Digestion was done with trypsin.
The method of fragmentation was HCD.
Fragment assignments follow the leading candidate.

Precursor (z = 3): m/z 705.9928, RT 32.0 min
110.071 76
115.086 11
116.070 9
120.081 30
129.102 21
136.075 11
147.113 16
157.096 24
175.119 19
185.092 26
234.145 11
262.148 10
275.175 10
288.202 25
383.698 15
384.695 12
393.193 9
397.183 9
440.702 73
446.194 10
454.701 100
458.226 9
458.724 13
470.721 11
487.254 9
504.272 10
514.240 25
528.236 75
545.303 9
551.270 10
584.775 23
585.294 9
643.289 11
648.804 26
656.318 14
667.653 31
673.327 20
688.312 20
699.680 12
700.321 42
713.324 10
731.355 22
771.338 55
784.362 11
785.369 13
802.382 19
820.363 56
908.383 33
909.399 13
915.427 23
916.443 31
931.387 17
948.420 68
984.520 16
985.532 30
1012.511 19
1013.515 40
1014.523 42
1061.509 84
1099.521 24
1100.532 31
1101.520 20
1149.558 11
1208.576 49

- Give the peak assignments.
  175.119 is y1+ +R, 288.202 is y2+ +L, 545.303 is y4+ +QE, 820.363 is y6+ +DC(cam), 948.420 is y7+ +Q, 1061.509 is y8+ +L, 1208.576 is y9+ +F, 673.327 is y10++ +H, 667.653 is y15+++, 643.289 is b5+, 771.338 is b6+ +Q, 908.383 is b7+ +H, 454.701 is b7++, 528.236 is b8++ +F, 584.775 is b9++ +L, 648.804 is b10++ +Q, 688.312 is y5-NH3+, 931.387 is y7-NH3+, 446.194 is b7-NH3++, 700.321 is prec-NH3+++, 110.071 is imm(H), 120.081 is imm(F)

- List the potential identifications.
  DNREQQHFLQDC(cam)QELR [very high]